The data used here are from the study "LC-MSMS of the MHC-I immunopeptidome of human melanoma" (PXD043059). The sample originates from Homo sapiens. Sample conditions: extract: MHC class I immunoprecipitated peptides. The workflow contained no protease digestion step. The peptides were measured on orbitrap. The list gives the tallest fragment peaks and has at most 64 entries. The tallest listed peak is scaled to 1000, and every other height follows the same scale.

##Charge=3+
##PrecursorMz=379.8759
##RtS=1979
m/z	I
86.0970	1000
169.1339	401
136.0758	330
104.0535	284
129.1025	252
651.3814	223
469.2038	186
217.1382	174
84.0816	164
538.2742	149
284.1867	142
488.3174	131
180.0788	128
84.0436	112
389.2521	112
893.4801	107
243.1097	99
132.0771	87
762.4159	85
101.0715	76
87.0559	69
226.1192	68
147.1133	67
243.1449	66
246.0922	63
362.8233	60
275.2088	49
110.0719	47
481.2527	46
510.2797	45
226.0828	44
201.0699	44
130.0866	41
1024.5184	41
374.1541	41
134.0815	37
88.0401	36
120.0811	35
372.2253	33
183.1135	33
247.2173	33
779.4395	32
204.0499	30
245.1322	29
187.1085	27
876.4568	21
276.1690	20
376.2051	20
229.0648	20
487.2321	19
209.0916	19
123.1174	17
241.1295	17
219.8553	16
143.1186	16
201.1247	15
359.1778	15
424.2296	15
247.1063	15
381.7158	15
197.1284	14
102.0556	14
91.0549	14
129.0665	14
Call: LMNQYVNKK - confident, 99%
Formula: C50H84N14O14S | Calculated monoisotopic mass: 1136.6012 Da | Mass error: +4.1 ppm | Explained intensity: 65% | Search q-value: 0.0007 | Protein match: Ras-related protein Rab-7a (RAB7A, P51149) | Residues whose order the peaks leave open: none
Peak labels:
imm Q-NH3	84.0436
imm K-NH3	84.0816
imm L/I	86.0970
imm N	87.0559
imm Q	101.0715
imm M	104.0535
y1-H2O	129.1025
y1-NH3	130.0866
imm Y	136.0758
y1	147.1133
a2	217.1382
int NQ	243.1097
int NK	243.1449
b2	245.1322
int MN	246.0922
y2	275.2088
b3	359.1778
y3-NH3	372.2253
y6-NH3++	381.7158
y3	389.2521
b4	487.2321
y4	488.3174
y5	651.3814
y6-NH3	762.4159
y6	779.4395
y7-NH3	876.4568
y7	893.4801
y8	1024.5184